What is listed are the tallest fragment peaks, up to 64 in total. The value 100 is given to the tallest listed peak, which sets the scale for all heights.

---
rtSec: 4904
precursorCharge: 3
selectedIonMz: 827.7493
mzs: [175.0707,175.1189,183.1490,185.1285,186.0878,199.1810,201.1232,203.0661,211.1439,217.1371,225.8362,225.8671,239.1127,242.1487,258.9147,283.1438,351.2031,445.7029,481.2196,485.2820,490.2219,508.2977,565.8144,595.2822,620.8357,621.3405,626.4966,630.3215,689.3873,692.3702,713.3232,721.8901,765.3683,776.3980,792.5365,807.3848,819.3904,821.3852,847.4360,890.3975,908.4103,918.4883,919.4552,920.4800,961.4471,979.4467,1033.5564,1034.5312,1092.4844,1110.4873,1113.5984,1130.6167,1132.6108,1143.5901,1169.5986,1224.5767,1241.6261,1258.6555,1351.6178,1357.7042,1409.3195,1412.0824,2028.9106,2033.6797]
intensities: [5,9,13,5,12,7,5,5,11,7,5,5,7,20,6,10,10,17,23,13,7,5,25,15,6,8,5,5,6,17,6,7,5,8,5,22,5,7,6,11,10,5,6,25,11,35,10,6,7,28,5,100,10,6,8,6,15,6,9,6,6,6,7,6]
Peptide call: DSFKAGGSASAMLQPLLDNQVGFK, probability 0.99
Modifications: none; Calculated monoisotopic mass: 2480.2370 Da; Share of listed intensity explained: 65%; Bonds covered: 12 of 23; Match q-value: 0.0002; Protein: Proteasome subunit beta type-1 (PSMB1, P20618); Taxon: Homo sapiens; Measured neutral mass: 2480.226 Da
Fragment assignments:
m/z 351.2031: y3 +GFK
m/z 692.3702: y6 +NQV
m/z 807.3848: y7 +D
m/z 920.4800: y8 +L
m/z 1033.5564: y9 +L
m/z 1130.6167: y10 +P
m/z 565.8144: y10++
m/z 1258.6555: y11 +Q
m/z 203.0661: b2 +DS
m/z 821.3852: b9
m/z 908.4103: b10 +S
m/z 979.4467: b11 +A
m/z 490.2219: b11++
m/z 1110.4873: b12 +M
m/z 1351.6178: b14 +LQ
m/z 1113.5984: y10-NH3
m/z 620.8357: y11-H2O++
m/z 621.3405: y11-NH3++
m/z 890.3975: b10-H2O
m/z 445.7029: b10-H2O++
m/z 961.4471: b11-H2O
m/z 481.2196: b11-H2O++
m/z 1092.4844: b12-H2O
m/z 175.0707: a2
m/z 183.1490: int(PL-CO)
m/z 186.0878: int(AGG)
m/z 211.1439: int(PL)
m/z 242.1487: int(LQ)

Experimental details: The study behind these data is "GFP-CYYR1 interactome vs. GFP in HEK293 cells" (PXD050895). The sample under study is from Homo sapiens. The sample: strain: HEK293; material: cell lysate; extract: GFP-Trap affinity pull-down. Proteins were subjected to digestion with trypsin. Fragmentation: HCD; instrument: Q Exactive HF-X.